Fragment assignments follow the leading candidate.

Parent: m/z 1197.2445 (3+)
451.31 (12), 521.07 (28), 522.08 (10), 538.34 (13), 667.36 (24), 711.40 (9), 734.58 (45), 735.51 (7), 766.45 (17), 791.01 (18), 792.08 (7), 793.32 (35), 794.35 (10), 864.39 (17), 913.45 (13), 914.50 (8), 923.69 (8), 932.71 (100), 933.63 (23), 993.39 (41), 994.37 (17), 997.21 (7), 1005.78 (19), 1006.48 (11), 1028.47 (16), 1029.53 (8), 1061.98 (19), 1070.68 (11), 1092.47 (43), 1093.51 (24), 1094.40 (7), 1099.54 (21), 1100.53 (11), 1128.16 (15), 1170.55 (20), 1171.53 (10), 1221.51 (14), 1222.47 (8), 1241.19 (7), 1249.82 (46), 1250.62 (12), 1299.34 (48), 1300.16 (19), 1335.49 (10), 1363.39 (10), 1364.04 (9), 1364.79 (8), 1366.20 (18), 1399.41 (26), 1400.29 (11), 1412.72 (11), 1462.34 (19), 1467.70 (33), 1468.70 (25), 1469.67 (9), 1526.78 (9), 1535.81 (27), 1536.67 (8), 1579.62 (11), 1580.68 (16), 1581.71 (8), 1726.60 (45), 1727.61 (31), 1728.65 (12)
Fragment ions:
mz,ion
451.31,y1
538.34,y2
667.36,y3
766.45,y4
913.45,y5
1028.47,y6
1099.54,y7
1170.55,y8
1467.70,y11
734.58,y11(2+)
1580.68,y12
791.01,y12(2+)
932.71,y15(2+)
1006.48,y16(2+)
1070.68,y17(2+)
1128.16,y18(2+)
1249.82,y20(2+)
1299.34,y21(2+)
1364.04,y22(2+)
1399.41,y23(2+)
793.32,b4
864.39,b5
993.39,b6
1092.47,b7
1221.51,b8
1335.49,b9
1579.62,b11
1726.60,b12
1412.72,b23(2+)
1462.34,b24(2+)
1526.78,b25(2+)
794.35,b4 iso1
914.50,y5 iso1
994.37,b6 iso1
1029.53,y6 iso1
1093.51,b7 iso1
1100.53,y7 iso1
1171.53,y8 iso1
1222.47,b8 iso1
1468.70,y11 iso1
1581.71,y12 iso1
1727.61,b12 iso1
Candidate: [+304.2071]-SHC[+47.9847]IAEVENDEM[+15.9949]PADLPSLAADFVESK[+304.2071] [85%]
Molecular formula: C140[13C]14H243N33[15N]4O56S2 | Monoisotopic mass: 3588.7097 Da | Precursor mass error: +0.6 ppm | Cleavages seen: 19 of 26 | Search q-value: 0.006 | Protein's organism: Homo sapiens

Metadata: The sample originates from Homo sapiens. Sample conditions: material: retina (macular punch inferior to fovea); mixed in multiplex: post-mortem interval 12 h and 18 h, 7 donors; fraction: high pH fraction 21% acetonitrile. The peptides come from proteins digested with trypsin. Run on Orbitrap Eclipse, fragmented with CID. MS2 resolution: low (0.5 m/z tolerance).